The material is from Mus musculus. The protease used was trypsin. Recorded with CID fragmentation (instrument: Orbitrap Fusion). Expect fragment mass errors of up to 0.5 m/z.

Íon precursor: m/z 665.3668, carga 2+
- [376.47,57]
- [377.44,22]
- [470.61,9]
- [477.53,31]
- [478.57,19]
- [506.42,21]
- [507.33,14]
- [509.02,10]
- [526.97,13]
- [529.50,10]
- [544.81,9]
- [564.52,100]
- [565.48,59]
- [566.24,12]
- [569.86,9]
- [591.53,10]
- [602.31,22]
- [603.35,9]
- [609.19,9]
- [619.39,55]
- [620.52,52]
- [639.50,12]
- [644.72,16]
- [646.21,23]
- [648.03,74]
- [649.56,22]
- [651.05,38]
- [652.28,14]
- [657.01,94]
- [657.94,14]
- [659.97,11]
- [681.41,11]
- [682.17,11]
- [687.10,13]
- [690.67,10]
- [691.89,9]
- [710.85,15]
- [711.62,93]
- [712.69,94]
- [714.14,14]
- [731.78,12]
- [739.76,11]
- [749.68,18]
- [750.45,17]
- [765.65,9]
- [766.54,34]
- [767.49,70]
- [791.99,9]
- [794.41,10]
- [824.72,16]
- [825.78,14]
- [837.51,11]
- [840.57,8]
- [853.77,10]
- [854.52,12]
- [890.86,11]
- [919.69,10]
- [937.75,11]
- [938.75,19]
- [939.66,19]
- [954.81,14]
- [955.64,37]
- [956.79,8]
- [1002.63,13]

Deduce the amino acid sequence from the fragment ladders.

Precursor (2+) at m/z 665.3668: neutral mass 1328.719 Da.

y ladder from the C-terminus, baseline water + proton = 19.018:
y1 376.47: +357.45 = K(+229.16)
y2 477.53: +101.06 = T
y3 564.52: +86.99 = S
y4 711.62: +147.10 = F
y5 824.72: +113.10 = L/I
y6 938.75: +114.03 = N
Subtracting the last y ion from MH+: 390.98 = a stretch that the mass alone does not identify

Reading the b ions from the N-terminus, with a proton (1.007) as the start:
b? 506.42: +505.41 = a stretch that the mass alone does not identify
b? 619.39: +112.97 = L/I
b? 766.54: +147.15 = F
End of the b ladder to MH+ - H2O: 545.18 = a stretch that the mass alone does not identify

Result: [390.98]NLFSTK(tmt), incomplete where a mass is shown. Any L could be I.

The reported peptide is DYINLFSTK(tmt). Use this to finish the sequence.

DYI weighs 391.174, for the gap of 390.98.
Whole peptide: calculated 1328.718 Da, measured 1328.719.

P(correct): 99%
Identified fragments: {"y_1": 376.47, "y_2": 477.53, "y_3": 564.52, "y_4": 711.62, "y_5": 824.72, "y_6": 938.75, "b_4": 506.42, "b_5": 619.39, "b_6": 766.54}